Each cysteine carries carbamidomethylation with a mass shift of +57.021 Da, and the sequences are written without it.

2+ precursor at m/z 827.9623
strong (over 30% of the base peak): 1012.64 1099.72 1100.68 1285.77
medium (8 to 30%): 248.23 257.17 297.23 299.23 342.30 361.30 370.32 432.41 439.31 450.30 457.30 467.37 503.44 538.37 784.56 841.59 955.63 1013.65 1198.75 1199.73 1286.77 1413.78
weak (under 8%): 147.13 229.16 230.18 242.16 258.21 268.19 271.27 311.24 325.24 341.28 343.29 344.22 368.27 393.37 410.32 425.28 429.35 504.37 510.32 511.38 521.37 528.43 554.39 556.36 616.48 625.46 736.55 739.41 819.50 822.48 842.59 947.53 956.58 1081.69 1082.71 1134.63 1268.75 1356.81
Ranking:
#1 GALGASVSGNGPAIAAITK - very high, 99%
Mods: none
Monoisotopic mass: 1653.9050 Da
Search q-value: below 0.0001
Protein: Shikimate kinase (aroK, A9A232)
Taxon: Nitrosopumilus maritimus
Annotated peaks:
147.13,y1
230.18,y2-H2O
242.16,b3
248.23,y2
271.27,a4
299.23,b4
342.30,a5
344.22,y3-NH3
361.30,y3
370.32,b5
429.35,a6
432.41,y4
439.31,b6-H2O
457.30,b6
503.44,y5
504.37,y5 iso1
528.43,a7
538.37,b7-H2O
556.36,b7
616.48,y6
625.46,b8-H2O
784.56,y8
841.59,y9
842.59,y9 iso1
955.63,y10
956.58,y10 iso1
1012.64,y11
1013.65,y11 iso1
1081.69,y12-H2O
1082.71,y12-NH3
1099.72,y12
1100.68,y12 iso1
1134.63,b14-H2O
1198.75,y13
1199.73,y13 iso1
1268.75,y14-NH3
1285.77,y14
1286.77,y14 iso1
1356.81,y15
1413.78,y16

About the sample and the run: Sample: Nitrosopumilus maritimus SCM1. Conditions of this sample: strain: SCM1; material: whole cells; medium: trace metal clean medium with 1 mM ammonia. The protease here was trypsin. Mass spectrometer used: Orbitrap Fusion. Fragment m/z values are accurate only to about 0.5.